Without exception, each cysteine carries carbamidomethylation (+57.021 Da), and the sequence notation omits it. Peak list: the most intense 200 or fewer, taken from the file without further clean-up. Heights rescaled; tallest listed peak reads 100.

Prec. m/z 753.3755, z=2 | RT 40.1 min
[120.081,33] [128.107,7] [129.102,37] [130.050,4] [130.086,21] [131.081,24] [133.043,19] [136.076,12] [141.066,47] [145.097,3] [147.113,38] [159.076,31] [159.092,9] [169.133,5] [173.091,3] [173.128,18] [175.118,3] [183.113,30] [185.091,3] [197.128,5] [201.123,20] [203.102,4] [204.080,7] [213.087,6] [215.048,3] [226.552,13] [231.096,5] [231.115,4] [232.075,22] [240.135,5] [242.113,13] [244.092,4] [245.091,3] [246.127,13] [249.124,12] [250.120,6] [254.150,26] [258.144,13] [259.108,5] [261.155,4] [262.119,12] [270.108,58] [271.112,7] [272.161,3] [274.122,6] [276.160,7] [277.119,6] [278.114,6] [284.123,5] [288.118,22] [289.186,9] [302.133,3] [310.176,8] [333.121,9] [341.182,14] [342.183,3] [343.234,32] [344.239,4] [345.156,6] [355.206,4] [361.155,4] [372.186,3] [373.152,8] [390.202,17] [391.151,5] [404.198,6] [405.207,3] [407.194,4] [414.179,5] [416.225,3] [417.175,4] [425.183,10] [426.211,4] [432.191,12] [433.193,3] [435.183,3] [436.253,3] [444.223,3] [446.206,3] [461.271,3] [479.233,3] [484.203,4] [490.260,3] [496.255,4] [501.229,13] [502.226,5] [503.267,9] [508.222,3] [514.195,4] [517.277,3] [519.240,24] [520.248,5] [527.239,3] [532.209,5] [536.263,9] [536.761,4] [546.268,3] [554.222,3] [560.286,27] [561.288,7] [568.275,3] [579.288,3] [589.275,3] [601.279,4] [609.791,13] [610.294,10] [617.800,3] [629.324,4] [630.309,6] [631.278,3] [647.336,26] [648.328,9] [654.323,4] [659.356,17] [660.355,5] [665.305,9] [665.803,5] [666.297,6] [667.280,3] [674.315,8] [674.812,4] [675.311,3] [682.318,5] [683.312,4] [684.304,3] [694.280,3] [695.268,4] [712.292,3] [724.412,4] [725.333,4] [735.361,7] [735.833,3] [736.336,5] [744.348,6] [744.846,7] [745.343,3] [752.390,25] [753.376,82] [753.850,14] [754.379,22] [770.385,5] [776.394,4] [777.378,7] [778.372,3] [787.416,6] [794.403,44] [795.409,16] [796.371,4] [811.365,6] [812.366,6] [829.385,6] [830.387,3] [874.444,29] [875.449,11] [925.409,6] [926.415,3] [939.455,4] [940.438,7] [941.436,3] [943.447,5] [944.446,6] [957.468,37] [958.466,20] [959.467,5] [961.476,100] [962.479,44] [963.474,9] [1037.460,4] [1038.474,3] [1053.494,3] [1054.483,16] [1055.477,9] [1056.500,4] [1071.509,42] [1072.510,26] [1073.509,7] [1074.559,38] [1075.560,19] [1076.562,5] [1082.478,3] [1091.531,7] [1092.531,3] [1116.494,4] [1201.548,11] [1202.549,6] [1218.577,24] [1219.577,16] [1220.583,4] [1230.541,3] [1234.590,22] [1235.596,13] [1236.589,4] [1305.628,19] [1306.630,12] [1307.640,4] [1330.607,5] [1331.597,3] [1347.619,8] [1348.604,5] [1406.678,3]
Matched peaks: 147.11 = y_1 | 343.23 = y_3 | 503.27 = y_4 | 560.29 = y_5 | 659.36 = y_6 | 787.42 = y_7 | 874.44 = y_8 | 961.48 = y_9 | 1074.56 = y_10 | 1234.59 = y_11 | 617.80 = y_11++ | 1305.63 = y_12 | 1406.68 = y_13 | 201.12 = b_2 | 272.16 = b_3 | 432.19 = b_4 | 129.10 = y_1-H2O | 130.09 = y_1-NH3 | 770.39 = y_7-NH3 | 944.45 = y_9-NH3 | 183.11 = b_2-H2O | 254.15 = b_3-H2O | 414.18 = b_4-H2O | 829.39 = b_8-H2O | 173.13 = a_2 | 404.20 = a_4 | 753.38 = precursor++ | 333.12 = int TAC | 345.16 = int ACI | 361.16 = int CIS | 372.19 = int SQVG | 446.21 = int TACI | 133.04 = imm. C(cam) | 344.24 = y_3 13C | 433.19 = b_4 13C | 561.29 = y_5 13C | 660.36 = y_6 13C | 830.39 = b_8-H2O 13C | 875.45 = y_8 13C | 962.48 = y_9 13C | 963.47 = y_9 13C2 | 1075.56 = y_10 13C | 1076.56 = y_10 13C2 | 1235.60 = y_11 13C | 1236.59 = y_11 13C2 | 1306.63 = y_12 13C | 1307.64 = y_12 13C2
Proposed peptide: VTACISSQVGCPVK (confidence 99%)
PTMs: only the fixed ones; Theoretical neutral mass: 1504.7378 Da; Precursor error: -0.9 ppm; Intensity explained: 38%; Cleavages seen: 12 of 13; Protein match: Probable dual-specificity RNA methyltransferase RlmN (rlmN, H9UEP5); Position in protein: 102-115; Taxon: Fervidobacterium pennivorans

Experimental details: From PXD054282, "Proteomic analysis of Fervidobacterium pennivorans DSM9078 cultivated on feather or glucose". Sample organism: Fervidobacterium pennivorans DSM 9078. Experimental condition: strain: DSM 9078; genome: CP003260. Peptides were generated by digestion with trypsin. Note that the instrument was Orbitrap Exploris 480.